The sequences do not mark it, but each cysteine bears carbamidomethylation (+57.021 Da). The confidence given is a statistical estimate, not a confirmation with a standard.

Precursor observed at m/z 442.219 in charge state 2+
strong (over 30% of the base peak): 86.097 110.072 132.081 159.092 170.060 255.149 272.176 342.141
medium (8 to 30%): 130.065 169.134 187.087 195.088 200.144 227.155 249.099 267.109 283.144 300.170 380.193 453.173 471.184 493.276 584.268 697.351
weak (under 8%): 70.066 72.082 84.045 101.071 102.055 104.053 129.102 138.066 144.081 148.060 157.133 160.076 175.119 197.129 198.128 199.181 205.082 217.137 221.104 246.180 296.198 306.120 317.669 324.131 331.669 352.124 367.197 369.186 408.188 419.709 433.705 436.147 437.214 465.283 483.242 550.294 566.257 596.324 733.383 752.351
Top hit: WLIEHGE
P(correct): 99%
Modified residues: none
Elemental formula: C41H58N10O12
Theoretical neutral mass: 882.4236 Da
Backbone bonds with an ion: 6 of 6
Protein's organism: Myxococcus xanthus
Neutral mass: 882.423 Da
Order taken from the database: none
Interpreted peaks:
- 148.060: y1
- 205.082: y2
- 342.141: y3
- 471.184: y4
- 584.268: y5
- 697.351: y6
- 300.170: b2
- 324.131: y3-H2O
- 453.173: y4-H2O
- 566.257: y5-H2O
- 272.176: a2
- 433.705: p-NH3++
- 195.088: int(HG)
- 249.099: int(EH-H2O)
- 267.109: int(EH)
- 380.193: int(IEH)
- 437.214: int(IEHG)
- 493.276: int(LIEH)
- 84.045: immonium E-H2O
- 86.097: immonium L/I
- 102.055: immonium E
- 110.072: immonium H
- 159.092: immonium W

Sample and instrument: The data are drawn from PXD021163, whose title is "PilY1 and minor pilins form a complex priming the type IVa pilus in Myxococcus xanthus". The material is from Myxococcus xanthus DK 1622. Sample details: strain: DK1622 derivative. The peptides come from proteins digested with trypsin. These spectra were measured on Q Exactive.